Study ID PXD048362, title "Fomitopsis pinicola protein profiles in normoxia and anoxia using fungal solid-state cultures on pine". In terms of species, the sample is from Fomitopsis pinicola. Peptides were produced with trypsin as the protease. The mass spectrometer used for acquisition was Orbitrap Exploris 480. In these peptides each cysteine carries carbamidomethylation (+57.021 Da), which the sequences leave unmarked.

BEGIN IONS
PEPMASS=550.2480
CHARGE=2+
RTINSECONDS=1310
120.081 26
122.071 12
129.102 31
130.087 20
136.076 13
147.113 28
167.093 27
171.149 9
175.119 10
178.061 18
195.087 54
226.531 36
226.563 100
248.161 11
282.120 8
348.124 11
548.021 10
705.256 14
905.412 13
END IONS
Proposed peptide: GHSMEYFTK
Confidence: 99%
Next best: nothing close
Elemental formula: C49H70N12O15S
Monoisotopic mass: 1098.4804 Da
Precursor mass error: +0.9 ppm
Bond coverage: 4 of 8
Order taken from the database: G1-H2, M4-F7
Fragment annotation: 120.081 -> imm F | 129.102 -> y1-H2O | 130.087 -> y1-NH3 | 136.076 -> imm Y | 147.113 -> y1 | 167.093 -> a2 | 195.087 -> b2 | 248.161 -> y2 | 282.120 -> b3 | 348.124 -> internal SME | 905.412 -> y7